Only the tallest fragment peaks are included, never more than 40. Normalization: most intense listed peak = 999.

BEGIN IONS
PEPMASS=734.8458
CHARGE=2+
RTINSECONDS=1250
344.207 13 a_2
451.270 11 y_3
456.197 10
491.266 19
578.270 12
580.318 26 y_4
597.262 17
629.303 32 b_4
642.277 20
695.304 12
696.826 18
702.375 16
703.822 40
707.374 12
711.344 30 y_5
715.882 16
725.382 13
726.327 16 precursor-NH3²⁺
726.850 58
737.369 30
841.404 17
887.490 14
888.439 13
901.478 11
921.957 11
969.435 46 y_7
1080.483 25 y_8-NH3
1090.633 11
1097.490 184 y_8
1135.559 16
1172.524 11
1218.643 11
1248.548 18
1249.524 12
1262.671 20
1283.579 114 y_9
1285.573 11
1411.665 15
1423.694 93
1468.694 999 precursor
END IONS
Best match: K(cam)WQEEMELYR
Chance of being right: 0.50
Lower-ranked matches: (cam)-KWQEEMELYR (0.40)
Organism: Homo sapiens

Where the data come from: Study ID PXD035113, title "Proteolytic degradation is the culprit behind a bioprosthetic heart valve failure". The sample was taken from Homo sapiens. The proteins were cleaved with trypsin. Spectra from maXis.